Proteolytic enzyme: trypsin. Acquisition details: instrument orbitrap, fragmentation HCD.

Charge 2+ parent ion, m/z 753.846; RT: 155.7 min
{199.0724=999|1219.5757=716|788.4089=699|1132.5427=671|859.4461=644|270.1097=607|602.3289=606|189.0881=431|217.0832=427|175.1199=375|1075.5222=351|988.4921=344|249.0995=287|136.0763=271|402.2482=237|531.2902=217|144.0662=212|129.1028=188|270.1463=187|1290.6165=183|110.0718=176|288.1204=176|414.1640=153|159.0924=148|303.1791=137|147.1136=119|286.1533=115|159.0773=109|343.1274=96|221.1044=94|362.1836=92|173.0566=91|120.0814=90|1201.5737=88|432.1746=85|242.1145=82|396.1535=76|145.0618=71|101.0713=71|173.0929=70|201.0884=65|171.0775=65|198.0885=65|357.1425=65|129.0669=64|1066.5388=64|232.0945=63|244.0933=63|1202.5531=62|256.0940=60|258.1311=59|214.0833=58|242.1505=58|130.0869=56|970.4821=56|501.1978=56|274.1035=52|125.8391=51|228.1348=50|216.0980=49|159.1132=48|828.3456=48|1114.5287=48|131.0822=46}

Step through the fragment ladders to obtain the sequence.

A precursor at m/z 753.846 with charge 2+ means a neutral mass of 1505.677 Da.

y ladder (C-terminus first), start = water + proton (19.018):
y1 175.1199: +156.1021 = R
y2 303.1791: +128.0592 = Q
y3 402.2482: +99.0691 = V
y4 531.2902: +129.0420 = E
y5 602.3289: +71.0387 = A
y6 788.4089: +186.0800 = W
y7 859.4461: +71.0372 = A
y8 988.4921: +129.0460 = E
y9 1075.5222: +87.0301 = S
y10 1132.5427: +57.0205 = G
y11 1219.5757: +87.0330 = S
y12 1290.6165: +71.0408 = A
Mass difference, last y ion to MH+: 216.07 = maybe D + T, or E + S; order not shown

The b series is read from the N-terminus and starts from a proton (1.007):
b2 217.0832: +216.0759 = maybe C + L/I, or D + T, or E + S; order not shown
b3 288.1204: +71.0372 = A
b5 432.1746: +144.0542 = maybe G + S; order not shown

That gives {216.0759}ASGSEAWAEVQR; these steps do not settle the rest.

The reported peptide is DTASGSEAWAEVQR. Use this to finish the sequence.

Gap 216.0759 -> DT (216.075)
Peptide mass: 1505.675 Da (calculated).

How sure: 0.99
Matched peaks: 101.07 -> imm(Q) | 131.08 -> int. AS-CO | 145.06 -> int. SG | 159.08 -> int. AS | 159.09 -> imm(W) | 173.09 -> int. TA | 175.12 -> y1 | 189.09 -> a2 | 198.09 -> int. ASG-H2O | 199.07 -> b2-H2O | 201.09 -> int. EA | 214.08 -> int. SGS-H2O | 216.10 -> int. ASG | 217.08 -> b2 | 228.13 -> int. VQ | 232.09 -> int. SGS | 256.09 -> int. GSE-H2O | 270.11 -> b3-H2O | 274.10 -> int. GSE | 286.15 -> y2-NH3 | 288.12 -> b3 | 303.18 -> y2 | 357.14 -> b4-H2O | 402.25 -> y3 | 414.16 -> b5-H2O | 432.17 -> b5 | 501.20 -> b6-H2O | 531.29 -> y4 | 602.33 -> y5 | 788.41 -> y6 | 859.45 -> y7 | 970.48 -> y8-H2O | 988.49 -> y8 | 1075.52 -> y9 | 1114.53 -> y10-H2O | 1132.54 -> y10 | 1201.57 -> y11-H2O | 1202.55 -> y11-NH3 | 1219.58 -> y11 | 1290.62 -> y12